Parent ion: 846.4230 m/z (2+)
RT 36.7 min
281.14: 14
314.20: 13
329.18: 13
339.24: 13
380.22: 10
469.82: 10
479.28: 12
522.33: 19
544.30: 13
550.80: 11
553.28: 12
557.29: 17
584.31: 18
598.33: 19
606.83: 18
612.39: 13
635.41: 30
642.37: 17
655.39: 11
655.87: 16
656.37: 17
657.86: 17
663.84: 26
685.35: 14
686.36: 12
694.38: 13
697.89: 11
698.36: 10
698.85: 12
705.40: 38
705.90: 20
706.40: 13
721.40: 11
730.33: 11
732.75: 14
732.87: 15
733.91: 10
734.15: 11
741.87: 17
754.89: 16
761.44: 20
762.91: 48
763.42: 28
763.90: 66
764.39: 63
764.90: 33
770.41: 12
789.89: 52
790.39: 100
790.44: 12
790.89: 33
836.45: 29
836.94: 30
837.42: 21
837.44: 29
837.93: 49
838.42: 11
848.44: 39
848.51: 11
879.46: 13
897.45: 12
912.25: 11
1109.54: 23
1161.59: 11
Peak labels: y4 522.33; y5 +L 635.41; y6 +E 764.39; y7 +D 879.46; y13++ 789.89; b3 +LPQ 339.24; b5 +NM 584.31; b6 +T 685.35; b13++ 763.90
Match: LPQNMTQDELRSLF
Estimated confidence: 0.99
Close rivals: none
Modified residues: none
Elemental formula: C73H118N20O24S
Calculated monoisotopic mass: 1690.8349 Da
From protein: ELAV-like protein 1 (ELAVL1, Q15717)
Taxon: Homo sapiens
Observed mass: 1690.831 Da
Residues whose order the peaks leave open: P2-Q3, N4-M5, R11-L13

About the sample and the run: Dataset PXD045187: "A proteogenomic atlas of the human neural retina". Sample from Homo sapiens. The sample: material: neural retina; clinical group: healthy (no visual impairment). For digestion, chymotrypsin was used. These spectra were measured on timsTOF Pro 2. Low-resolution MS/MS; allow 0.5 m/z on fragment masses.